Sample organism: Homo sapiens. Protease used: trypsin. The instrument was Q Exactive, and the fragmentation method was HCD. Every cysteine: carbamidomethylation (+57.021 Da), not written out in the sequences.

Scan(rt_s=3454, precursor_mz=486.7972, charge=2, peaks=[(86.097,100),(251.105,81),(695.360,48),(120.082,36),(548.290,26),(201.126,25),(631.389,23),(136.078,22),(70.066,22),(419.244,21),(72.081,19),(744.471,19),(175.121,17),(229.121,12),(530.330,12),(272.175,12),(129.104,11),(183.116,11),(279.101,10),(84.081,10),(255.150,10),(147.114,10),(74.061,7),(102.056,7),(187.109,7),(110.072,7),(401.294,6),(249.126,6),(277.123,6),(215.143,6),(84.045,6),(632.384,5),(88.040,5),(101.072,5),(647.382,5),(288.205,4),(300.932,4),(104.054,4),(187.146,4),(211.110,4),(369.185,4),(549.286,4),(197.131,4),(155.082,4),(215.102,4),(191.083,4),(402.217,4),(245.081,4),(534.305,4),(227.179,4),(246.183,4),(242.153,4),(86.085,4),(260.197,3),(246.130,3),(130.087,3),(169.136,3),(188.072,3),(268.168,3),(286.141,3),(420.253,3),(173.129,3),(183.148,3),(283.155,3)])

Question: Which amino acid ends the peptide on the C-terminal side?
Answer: R (arginine).

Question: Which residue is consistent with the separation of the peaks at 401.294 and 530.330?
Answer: Difference 129.036, in line with glutamate (E) (residue mass 129.043).

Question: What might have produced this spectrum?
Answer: EVLTEILR
Match confidence: 95%
Also possible: none

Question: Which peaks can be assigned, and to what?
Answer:
72.08 → Imm-V
74.06 → Imm-T
84.05 → Imm-E-H2O
86.10 → Imm-L/I
102.06 → a1
175.12 → y1
201.13 → a2
211.11 → b2-H2O
229.12 → b2
288.21 → y2
401.29 → y3
530.33 → y4
631.39 → y5
744.47 → y6

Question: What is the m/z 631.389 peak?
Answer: What appears at m/z 631.389 is y5, namely the last 5 residues (TEILR), charge 1+.

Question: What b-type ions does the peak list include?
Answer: b2.

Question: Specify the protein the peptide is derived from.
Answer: Mitochondrial import inner membrane translocase subunit TIM44 (TIMM44, O43615), residues 298 to 305.

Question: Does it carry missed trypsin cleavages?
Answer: None present.